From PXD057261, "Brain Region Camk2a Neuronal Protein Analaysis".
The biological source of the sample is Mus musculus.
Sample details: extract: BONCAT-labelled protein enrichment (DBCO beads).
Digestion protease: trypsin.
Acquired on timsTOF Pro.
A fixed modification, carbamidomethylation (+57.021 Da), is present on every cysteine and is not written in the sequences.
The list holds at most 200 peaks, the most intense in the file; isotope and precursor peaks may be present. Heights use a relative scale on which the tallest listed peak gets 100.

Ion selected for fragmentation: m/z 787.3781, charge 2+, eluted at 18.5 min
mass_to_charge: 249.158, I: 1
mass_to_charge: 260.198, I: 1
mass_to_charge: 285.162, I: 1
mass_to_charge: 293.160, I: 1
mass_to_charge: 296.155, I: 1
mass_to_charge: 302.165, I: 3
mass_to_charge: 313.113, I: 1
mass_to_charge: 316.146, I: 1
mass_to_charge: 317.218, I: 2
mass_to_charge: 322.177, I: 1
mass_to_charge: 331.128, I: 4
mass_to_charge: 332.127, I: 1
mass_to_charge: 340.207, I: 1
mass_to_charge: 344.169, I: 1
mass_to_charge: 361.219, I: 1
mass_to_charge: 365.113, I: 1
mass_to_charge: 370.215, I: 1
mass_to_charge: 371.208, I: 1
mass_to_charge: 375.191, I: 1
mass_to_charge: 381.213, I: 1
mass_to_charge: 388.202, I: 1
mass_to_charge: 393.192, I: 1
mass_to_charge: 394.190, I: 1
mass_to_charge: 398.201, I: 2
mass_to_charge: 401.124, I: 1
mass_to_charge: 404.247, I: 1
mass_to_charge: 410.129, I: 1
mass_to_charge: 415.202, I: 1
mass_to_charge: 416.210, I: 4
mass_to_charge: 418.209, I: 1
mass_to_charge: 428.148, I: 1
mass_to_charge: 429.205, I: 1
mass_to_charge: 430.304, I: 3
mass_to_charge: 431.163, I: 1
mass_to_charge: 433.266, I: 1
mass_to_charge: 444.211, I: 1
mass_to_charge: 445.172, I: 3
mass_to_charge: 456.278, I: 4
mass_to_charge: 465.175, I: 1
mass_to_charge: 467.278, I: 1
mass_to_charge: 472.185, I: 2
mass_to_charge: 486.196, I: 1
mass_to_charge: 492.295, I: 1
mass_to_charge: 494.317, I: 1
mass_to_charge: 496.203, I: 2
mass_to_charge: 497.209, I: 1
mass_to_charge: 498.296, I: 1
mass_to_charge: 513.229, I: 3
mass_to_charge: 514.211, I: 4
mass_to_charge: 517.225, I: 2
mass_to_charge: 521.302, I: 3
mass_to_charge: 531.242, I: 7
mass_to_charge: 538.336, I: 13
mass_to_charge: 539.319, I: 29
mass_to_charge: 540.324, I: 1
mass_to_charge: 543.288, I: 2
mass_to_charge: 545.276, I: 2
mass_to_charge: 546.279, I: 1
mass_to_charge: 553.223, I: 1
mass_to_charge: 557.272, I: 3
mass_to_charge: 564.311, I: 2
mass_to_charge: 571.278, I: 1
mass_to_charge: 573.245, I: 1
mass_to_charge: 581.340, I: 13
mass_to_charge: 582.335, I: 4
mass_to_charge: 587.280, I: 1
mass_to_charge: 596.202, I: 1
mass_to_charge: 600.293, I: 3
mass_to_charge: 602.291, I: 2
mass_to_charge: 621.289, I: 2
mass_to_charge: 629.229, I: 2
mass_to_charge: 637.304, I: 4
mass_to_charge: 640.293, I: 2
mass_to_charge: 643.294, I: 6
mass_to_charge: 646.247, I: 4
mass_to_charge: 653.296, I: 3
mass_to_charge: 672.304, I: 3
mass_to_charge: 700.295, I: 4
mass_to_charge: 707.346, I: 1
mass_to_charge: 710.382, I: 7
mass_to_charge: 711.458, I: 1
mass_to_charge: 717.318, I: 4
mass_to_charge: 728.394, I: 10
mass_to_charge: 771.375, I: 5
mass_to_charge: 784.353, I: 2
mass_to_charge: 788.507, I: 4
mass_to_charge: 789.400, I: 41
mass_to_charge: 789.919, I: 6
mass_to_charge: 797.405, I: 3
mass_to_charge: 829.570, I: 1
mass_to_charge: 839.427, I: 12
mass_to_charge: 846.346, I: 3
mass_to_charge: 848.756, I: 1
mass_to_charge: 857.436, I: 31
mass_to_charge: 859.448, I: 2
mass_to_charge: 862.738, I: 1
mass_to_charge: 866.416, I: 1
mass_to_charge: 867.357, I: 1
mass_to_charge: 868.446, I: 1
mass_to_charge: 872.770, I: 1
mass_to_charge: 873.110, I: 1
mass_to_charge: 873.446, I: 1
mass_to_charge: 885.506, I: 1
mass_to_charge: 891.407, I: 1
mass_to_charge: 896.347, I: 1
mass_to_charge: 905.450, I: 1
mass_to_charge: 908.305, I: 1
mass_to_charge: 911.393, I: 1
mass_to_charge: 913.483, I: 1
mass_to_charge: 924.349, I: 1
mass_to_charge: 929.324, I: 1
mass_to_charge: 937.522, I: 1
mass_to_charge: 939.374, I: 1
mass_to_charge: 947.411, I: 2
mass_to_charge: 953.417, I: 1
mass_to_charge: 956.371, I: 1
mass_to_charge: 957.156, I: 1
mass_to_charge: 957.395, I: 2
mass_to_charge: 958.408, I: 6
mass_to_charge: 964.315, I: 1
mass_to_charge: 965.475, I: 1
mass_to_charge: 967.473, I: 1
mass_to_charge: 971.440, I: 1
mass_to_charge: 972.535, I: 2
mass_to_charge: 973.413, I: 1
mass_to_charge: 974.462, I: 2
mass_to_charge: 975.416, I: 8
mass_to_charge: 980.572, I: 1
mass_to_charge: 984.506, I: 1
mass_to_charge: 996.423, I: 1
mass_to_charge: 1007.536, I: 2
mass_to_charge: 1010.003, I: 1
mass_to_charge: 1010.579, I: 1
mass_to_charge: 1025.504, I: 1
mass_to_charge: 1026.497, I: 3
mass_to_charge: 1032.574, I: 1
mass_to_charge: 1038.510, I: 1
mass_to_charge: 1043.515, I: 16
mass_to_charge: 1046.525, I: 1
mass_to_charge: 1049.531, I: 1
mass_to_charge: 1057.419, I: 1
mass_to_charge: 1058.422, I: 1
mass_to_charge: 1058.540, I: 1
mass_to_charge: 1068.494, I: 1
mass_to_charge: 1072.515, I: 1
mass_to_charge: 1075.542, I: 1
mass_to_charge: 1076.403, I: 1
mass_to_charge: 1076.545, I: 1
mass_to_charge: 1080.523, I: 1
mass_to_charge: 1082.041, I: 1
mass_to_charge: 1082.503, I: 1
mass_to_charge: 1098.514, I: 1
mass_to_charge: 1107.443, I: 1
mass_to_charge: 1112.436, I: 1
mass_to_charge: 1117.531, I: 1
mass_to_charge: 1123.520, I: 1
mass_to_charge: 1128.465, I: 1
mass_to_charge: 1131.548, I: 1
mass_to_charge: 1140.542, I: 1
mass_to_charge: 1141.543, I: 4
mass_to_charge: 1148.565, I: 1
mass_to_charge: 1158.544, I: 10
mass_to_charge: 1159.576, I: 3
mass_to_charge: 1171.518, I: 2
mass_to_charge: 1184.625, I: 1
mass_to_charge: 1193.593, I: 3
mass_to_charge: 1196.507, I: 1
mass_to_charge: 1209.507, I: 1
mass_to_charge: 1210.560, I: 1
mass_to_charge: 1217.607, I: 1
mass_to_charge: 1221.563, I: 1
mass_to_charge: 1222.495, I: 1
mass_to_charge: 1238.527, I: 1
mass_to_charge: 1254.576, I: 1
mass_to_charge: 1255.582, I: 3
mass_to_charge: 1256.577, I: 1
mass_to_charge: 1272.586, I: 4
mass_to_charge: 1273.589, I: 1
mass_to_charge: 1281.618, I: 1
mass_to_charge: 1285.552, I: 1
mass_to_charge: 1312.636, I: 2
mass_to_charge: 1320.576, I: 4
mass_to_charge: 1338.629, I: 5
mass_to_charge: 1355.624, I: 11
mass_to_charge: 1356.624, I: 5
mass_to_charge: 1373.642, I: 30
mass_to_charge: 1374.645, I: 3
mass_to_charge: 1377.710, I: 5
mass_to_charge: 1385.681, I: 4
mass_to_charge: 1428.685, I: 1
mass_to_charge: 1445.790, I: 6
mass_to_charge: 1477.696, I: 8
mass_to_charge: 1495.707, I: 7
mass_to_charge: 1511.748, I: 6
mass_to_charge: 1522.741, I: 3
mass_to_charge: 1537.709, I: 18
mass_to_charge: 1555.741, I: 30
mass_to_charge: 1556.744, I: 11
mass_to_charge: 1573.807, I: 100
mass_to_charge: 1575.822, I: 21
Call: unknown
Precursor neutral mass: 1572.742 Da